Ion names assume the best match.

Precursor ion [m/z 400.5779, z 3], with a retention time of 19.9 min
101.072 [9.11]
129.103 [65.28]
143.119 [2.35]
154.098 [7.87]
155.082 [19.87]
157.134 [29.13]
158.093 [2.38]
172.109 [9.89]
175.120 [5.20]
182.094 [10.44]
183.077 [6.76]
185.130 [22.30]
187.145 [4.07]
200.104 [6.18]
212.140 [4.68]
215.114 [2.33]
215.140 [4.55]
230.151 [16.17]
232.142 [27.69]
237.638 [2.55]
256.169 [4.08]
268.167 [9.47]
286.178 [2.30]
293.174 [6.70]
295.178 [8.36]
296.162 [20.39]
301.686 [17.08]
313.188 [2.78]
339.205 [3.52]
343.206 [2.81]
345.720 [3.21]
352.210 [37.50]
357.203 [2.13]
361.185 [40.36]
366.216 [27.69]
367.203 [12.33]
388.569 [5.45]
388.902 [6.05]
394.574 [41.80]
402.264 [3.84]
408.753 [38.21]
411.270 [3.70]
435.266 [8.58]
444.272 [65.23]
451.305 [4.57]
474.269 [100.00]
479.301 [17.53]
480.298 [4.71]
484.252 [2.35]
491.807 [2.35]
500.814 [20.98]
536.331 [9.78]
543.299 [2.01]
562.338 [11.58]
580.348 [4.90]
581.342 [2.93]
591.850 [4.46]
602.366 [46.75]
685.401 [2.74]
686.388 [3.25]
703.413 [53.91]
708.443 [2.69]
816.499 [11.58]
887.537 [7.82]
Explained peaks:
101.072  a1
157.134  AL-CO internal
158.093  y1-NH3
172.109  a2
175.120  y1
182.094  b2-H2O
183.077  b2-NH3
185.130  AL internal
187.145  LT-CO internal
200.104  b2
212.140  TK-H2O internal
215.114  y2-NH3
215.140  LT internal
230.151  TK internal
232.142  y2
237.638  y4++
256.169  ALA internal
268.167  ALT-H2O internal
286.178  ALT internal
293.174  y5-NH3++
295.178  b3-H2O
296.162  b3-NH3
301.686  y5++
313.188  b3
343.206  y6-H2O++
352.210  y6++
361.185  y3
366.216  b4-H2O
367.203  b4-NH3
394.574  precursor-H2O+++
408.753  y7++
411.270  b8-H2O++
435.266  y8-H2O++
444.272  y8++
474.269  y4
479.301  b5-H2O
491.807  y9-H2O++
500.814  y9++
536.331  y10++
580.348  b6-H2O
602.366  y5
685.401  y6-H2O
686.388  y6-NH3
703.413  y6
708.443  b7-H2O
816.499  y7
887.537  y8
Interpretation: QALALTKLEGR - confident
Monoisotopic mass: 1198.7034 Da; Precursor error: +7.1 ppm; Explained intensity: 84%; Order taken from the database: none

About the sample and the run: Recorded for this sample: material: cells; genotype: wild type; treatment: electron donor: ethanol; dose: 20 mM; medium: sulfate basal medium with cobalt and vitamin B12; time: mid-exponential phase. Proteins were digested with trypsin. Instrument = Orbitrap Exploris 480; fragmentation = HCD.